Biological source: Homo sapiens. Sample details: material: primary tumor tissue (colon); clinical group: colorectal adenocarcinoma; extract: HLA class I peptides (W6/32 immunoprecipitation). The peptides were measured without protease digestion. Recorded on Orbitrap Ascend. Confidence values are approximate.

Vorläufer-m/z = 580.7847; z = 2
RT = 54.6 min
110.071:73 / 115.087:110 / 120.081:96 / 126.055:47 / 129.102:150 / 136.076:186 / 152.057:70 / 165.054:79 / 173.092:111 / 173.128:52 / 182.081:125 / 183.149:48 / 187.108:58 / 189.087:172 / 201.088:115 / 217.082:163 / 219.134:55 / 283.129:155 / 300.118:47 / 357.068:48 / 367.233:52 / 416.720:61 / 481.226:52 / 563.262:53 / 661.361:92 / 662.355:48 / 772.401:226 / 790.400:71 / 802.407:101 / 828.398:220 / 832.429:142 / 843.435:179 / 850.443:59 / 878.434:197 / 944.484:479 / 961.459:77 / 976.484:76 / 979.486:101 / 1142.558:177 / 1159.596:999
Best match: SETAGRYITY 0.99
Chemical formula: C51H77N13O18
Theoretical neutral mass: 1159.5510 Da
Error: +3.4 ppm
Cleavages seen: 5 of 9
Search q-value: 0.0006
Protein match: DNA-directed RNA polymerases I, II, and III subunit RPABC1 (POLR2E, P19388)
Residues: 197-206
Neutral mass: 1159.555 Da
Order taken from the database: S1-E2, G5-I8
Marked peaks:
y(1) 182.081
y(2) 283.129
y(6) 772.401
y(7) 843.435
y(8) 944.484
b(2) 217.082
b(8) 878.434
b(9) 979.486
b(3)-H2O 300.118
a(2) 189.087
a(8) 850.443
imm. Y 136.076